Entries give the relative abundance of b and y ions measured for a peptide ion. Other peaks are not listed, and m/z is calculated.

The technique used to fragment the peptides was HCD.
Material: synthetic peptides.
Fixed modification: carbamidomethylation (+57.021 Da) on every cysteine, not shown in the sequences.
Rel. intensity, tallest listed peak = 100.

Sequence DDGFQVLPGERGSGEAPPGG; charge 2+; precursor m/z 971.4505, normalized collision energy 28
230.114	12	y3
231.061	1	b2
288.083	7	b3
327.166	100	y4
398.203	6	y5
435.151	7	b4
563.210	10	b5
584.267	2	y7
662.278	20	b6
775.362	10	b7
808.371	2	b16++
856.897	2	b17++
884.422	2	y10
1070.486	2	y12
1167.539	64	y13
1280.623	16	y14
1379.691	4	y15
1544.698	2	b15
1615.735	4	b16

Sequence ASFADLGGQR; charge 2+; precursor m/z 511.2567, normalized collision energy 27
159.076	13	b2
175.119	4	y1
303.178	2	y2
306.145	17	b3
358.688	1	y7++
360.199	12	y3
377.182	9	b4
417.220	75	y4
432.222	28	y8++
475.738	5	y9++
492.209	9	b5
530.305	44	y5
605.293	3	b6
645.331	100	y6
716.369	91	y7
863.437	33	y8
950.469	5	y9

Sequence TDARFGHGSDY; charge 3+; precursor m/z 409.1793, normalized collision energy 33
182.081	100	y1
217.082	28	b2
297.108	22	y2
393.188	41	b7++
421.699	48	b8++
444.220	10	b4
465.215	11	b9++
505.228	10	y9++
522.728	44	b10++
562.741	10	y10++
591.289	7	b5
648.310	44	b6
785.369	9	b7

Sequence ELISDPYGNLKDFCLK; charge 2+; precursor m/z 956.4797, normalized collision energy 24
147.113	7	y1
243.134	40	b2
260.197	7	y2
356.218	16	b3
420.228	10	y3
558.277	31	b5
567.296	19	y4
677.845	96	y11++
682.323	11	y5
735.358	13	y12++
778.874	50	y13++
810.418	13	y6
818.393	6	b7
835.416	52	y14++
891.958	7	y15++
1037.545	4	y8
1094.566	12	y9
1257.630	6	y10
1345.663	13	b12
1354.682	100	y11
1469.709	14	y12
1556.741	27	y13
1669.825	5	y14

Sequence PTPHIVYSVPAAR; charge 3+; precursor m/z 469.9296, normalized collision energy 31
175.119	13	y1
199.108	8	b2
207.627	25	y4++
217.113	2	b4++
246.156	2	y2
257.161	2	y5++
273.655	14	b5++
317.193	9	y3
323.190	12	b6++
404.721	4	b7++
414.246	100	y4
433.219	27	b4
513.314	5	y5
546.303	13	b5
556.814	2	y10++
600.346	21	y6
605.341	3	y11++
645.372	8	b6
763.410	28	y7
808.435	3	b7
862.478	9	y8
895.467	7	b8
975.562	4	y9

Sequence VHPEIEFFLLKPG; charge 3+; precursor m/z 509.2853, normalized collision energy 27
173.092	69	y2
237.135	27	b2
264.181	19	y5++
301.187	45	y3
337.715	23	y6++
353.182	13	b6++
411.250	9	y7++
414.271	75	y4
426.716	8	b7++
463.230	20	b4
500.250	6	b8++
527.355	90	y5
576.314	36	b5
645.361	3	y11++
674.424	47	y6
705.357	100	b6
821.492	12	y7
852.425	92	b7
999.493	35	b8
1112.578	7	b9
1225.662	4	b10

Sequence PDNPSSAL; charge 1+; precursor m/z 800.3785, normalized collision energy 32
213.087	28	b2
327.130	100	b3
424.183	19	b4
474.256	92	y5
511.215	14	b5
588.299	8	y6
598.247	12	b6
669.284	20	b7

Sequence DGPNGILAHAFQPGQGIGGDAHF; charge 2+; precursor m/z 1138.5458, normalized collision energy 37
270.108	3	b3
303.145	100	y2
374.182	34	y3
384.151	6	b4
441.173	31	b5
489.209	7	y4
528.249	3	y11++
546.231	14	y5
554.257	20	b6
603.252	51	y6
667.341	10	b7
716.336	12	y7
738.378	14	b8
773.358	29	y8
875.437	30	b9
901.416	7	y9
918.463	12	y18++
946.474	27	b10
958.438	13	y10
1055.490	78	y11
1093.542	13	b11
1221.601	17	b12
1330.617	3	y13
1401.655	3	y14

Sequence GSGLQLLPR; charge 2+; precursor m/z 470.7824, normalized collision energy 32
145.061	5	b2
175.119	39	y1
202.082	7	b3
272.172	61	y2
315.166	8	b4
385.256	35	y3
498.340	78	y4
626.398	100	y5
739.482	9	y6
796.504	22	y7

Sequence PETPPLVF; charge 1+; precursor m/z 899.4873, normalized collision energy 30
227.103	4	b2
265.155	3	y2
328.150	4	b3
425.203	2	b4
475.292	8	y4
572.344	100	y5
635.340	11	b6
673.392	6	y6
734.408	14	b7

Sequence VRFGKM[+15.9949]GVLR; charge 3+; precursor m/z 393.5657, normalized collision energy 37
175.119	49	y1
256.177	22	b2
288.203	36	y2
294.684	1	b5++
387.271	16	y3
403.245	5	b3
444.293	100	y4
460.267	26	b4
588.362	41	b5
591.328	4	y5

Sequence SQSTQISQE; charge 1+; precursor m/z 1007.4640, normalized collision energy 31
216.098	100	b2
276.119	10	y2
303.130	30	b3
363.151	24	y3
404.178	9	b4
476.235	14	y4
532.236	50	b5
645.320	41	b6
705.341	9	y6
732.352	8	b7

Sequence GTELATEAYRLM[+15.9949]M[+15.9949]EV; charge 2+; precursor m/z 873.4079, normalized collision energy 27
159.076	13	b2
247.129	3	y2
288.119	57	b3
394.164	30	y3
401.203	36	b4
472.240	31	b5
541.200	22	y4
573.288	9	b6
654.284	14	y5
702.330	8	b7
773.368	9	b8
810.385	47	y6
814.868	4	b14++
936.431	4	b9
973.448	55	y7
1044.485	67	y8
1092.532	39	b10
1173.528	49	y9
1205.616	26	b11
1274.576	100	y10
1345.613	53	y11
1352.651	24	b12
1458.697	6	y12
1499.687	4	b13